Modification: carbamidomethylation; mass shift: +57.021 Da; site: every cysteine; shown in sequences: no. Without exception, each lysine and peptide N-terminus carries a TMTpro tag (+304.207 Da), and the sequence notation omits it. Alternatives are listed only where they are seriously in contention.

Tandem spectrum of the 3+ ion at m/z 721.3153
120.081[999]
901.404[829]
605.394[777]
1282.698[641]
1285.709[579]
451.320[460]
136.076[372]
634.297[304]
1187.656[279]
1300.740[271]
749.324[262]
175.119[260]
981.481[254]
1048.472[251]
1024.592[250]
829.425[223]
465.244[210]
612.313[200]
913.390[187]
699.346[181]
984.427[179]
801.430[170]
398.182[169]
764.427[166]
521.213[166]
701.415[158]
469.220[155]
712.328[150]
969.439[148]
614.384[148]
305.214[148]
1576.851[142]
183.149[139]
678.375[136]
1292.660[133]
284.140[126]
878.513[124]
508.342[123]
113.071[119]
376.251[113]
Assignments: 175.12 (y1); 521.21 (y4); 634.30 (y5); 749.32 (y6); 465.24 (b1); 612.31 (b2); 699.35 (b3); 901.40 (b5); 1048.47 (b6); 120.08 (immonium F); 136.08 (immonium Y); 305.21 (intact tag)
Proposed sequence: CFSSDFMAYDIACDR (very strong, 99%)
Modified residues: only the fixed ones | Chemical formula: C86[13C]7H137N21[15N]2O30S3 | Monoisotopic mass: 2160.9239 Da | Precursor error: +0.1 ppm | Intensity explained: 39% | Bond coverage: 9 of 14 | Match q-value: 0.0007 | Source protein: Attractin (Atrn, Q99J86) | Protein positions: 588-602 | Order not shown by the fragments: S4-D5, M7-Y9, A12-D14

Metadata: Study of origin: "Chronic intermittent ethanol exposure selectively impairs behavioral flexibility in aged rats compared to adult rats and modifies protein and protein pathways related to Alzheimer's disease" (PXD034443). The material is from Rattus norvegicus. Sample details: material: hippocampus; time: aged (70 weeks old at start); tmt mix: ethanol gavage and water gavage rats; fraction: 22. Digestion protease: trypsin. The instrument used was Q Exactive HF.